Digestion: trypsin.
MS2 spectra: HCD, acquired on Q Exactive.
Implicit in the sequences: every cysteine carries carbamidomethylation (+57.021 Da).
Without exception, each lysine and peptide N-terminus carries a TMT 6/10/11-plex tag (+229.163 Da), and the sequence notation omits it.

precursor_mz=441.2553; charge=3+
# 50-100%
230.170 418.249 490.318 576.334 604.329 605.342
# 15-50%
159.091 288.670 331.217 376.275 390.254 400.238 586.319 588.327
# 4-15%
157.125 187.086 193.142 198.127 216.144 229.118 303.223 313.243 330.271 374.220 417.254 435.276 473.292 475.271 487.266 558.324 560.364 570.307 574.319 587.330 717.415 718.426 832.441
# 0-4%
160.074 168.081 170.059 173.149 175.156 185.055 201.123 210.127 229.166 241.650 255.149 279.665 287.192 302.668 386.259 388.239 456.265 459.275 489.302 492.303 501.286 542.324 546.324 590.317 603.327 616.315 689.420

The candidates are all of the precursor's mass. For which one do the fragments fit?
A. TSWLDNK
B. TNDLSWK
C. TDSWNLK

Best fit: A

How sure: 99%
What each peak is: b(2) at 418.249; y(3) at 605.342; b(3) at 604.329; a(3) at 576.334; y(2) at 490.318; intact tag at 230.170; y(1) at 376.275; imm W at 159.091; b(1) at 331.217; b(3)-H2O at 586.319; b(2)-H2O at 400.238; a(2) at 390.254; y(3)-H2O at 587.330; y(2)-NH3 at 473.292; b(5) at 832.441; y(4) at 718.426; a(1) at 303.223; b(4) at 717.415; y(6)-H2O 2+ at 487.266; internal LD at 229.118; a(4) at 689.420; internal LD-CO at 201.123